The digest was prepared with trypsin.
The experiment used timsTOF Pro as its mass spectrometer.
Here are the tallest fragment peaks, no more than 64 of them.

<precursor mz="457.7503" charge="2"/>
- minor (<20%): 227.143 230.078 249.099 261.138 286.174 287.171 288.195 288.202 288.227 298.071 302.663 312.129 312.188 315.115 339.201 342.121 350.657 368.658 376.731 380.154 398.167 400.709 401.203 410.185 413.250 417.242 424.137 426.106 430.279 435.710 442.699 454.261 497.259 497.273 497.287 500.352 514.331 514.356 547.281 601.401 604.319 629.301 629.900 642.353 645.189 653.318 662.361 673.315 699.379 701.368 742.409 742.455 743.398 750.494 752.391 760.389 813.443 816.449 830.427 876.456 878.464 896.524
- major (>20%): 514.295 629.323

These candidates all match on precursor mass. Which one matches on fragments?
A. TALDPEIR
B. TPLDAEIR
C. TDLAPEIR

A
Matched b and y ion counts: 8 for A, 4 for B and 5 for C.

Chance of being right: 99%
Matched peaks:
| m/z | ion |
|---|---|
| 288.202 | y2 |
| 417.242 | y3 |
| 514.295 | y4 |
| 629.323 | y5 |
| 742.409 | y6 |
| 813.443 | y7 |
| 286.174 | b3 |
| 401.203 | b4 |
| 497.273 | y4-NH3 |